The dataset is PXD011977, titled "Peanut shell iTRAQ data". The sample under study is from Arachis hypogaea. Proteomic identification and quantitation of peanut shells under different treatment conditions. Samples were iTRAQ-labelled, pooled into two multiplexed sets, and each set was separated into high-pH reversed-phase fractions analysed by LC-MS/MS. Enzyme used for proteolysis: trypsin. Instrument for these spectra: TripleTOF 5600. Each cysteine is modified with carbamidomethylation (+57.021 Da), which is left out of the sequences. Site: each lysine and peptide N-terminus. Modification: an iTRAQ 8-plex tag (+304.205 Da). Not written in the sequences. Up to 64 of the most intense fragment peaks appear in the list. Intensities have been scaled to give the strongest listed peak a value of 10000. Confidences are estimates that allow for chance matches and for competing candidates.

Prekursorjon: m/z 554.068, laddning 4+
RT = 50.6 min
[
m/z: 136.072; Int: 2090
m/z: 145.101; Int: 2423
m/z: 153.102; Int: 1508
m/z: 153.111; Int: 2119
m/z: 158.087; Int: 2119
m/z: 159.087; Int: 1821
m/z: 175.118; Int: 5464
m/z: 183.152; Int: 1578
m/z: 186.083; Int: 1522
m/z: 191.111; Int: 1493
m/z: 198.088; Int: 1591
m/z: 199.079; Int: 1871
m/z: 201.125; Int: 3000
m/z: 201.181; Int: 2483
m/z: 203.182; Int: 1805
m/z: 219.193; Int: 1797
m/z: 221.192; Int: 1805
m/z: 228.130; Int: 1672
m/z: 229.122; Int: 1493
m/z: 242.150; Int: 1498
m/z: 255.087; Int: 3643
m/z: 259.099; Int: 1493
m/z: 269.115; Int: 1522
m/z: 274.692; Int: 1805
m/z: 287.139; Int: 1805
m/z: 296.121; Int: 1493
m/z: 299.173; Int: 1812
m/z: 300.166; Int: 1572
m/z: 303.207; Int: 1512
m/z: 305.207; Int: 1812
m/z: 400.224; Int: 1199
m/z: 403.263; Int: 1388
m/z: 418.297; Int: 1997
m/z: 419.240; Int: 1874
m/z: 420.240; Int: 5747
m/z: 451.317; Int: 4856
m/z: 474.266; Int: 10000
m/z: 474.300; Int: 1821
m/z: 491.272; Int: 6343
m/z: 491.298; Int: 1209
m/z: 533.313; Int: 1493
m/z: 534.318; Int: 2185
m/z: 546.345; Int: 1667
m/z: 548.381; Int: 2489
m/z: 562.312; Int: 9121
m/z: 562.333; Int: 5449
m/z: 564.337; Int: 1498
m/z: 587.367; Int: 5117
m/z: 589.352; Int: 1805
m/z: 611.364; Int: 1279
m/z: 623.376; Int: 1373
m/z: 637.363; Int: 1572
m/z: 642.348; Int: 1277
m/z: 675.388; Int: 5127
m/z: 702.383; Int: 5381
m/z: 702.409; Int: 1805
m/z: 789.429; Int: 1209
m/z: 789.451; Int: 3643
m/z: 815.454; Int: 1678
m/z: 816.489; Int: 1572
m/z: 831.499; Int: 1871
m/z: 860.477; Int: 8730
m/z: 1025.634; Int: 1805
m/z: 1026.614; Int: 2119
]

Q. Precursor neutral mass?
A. In daltons, 2212.243, from (m/z − 1.00728) × 4.

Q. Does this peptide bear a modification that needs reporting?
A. No, none.

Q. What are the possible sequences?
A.
  DAALNAIQSPLLDIGIER 99%

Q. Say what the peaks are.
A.
| m/z | ion |
|---|---|
| 175.118 | y1 |
| 229.122 | y4-17^2+ |
| 242.150 | int. IQ |
| 287.139 | y2-17 |
| 299.173 | int. ALN |
| 400.224 | y3-17 |
| 420.240 | b1 |
| 474.266 | y4 |
| 491.272 | b2 |
| 534.318 | a3 |
| 562.312 | b3 |
| 675.388 | b4 |
| 702.383 | y6 |
| 789.451 | b5 |
| 815.454 | y7 |
| 860.477 | b6 |

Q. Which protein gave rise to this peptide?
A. Uncharacterized protein (Ahy_A02g005616, A0A445E7R6), residues 356 to 373; the same sequence is also encoded elsewhere (other genes: 3).